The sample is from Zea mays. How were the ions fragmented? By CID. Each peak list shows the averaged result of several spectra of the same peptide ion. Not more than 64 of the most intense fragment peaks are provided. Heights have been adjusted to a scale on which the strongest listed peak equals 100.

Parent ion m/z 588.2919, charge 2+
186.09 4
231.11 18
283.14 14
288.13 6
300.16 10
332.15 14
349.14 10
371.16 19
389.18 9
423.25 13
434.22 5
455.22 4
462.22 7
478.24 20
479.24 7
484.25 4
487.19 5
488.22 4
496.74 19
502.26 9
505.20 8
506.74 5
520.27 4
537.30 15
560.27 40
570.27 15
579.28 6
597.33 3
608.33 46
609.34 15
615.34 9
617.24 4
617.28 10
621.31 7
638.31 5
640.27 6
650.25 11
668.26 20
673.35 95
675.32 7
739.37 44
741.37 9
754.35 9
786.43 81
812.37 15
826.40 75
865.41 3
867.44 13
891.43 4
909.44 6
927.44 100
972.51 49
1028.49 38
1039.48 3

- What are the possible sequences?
  FTTSMANYIK [very high]

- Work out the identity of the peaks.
  * 423.25 = y3
* 537.30 = y4
* 608.33 = y5
* 739.37 = y6
* 826.40 = y7
* 927.44 = y8
* 1028.49 = y9
* 520.27 = y4-17
* 909.44 = y8-18
* 455.22 = y8-18^2+
* 231.11 = b2-18
* 332.15 = b3-18
* 579.28 = p-18^2+
* 349.14 = internal ANY
* 462.22 = internal ANYI
* 609.34 = y5 isotope

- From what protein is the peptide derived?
  Uroporphyrinogen decarboxylase, chloroplastic (LES22, O81220), residues 231 to 240.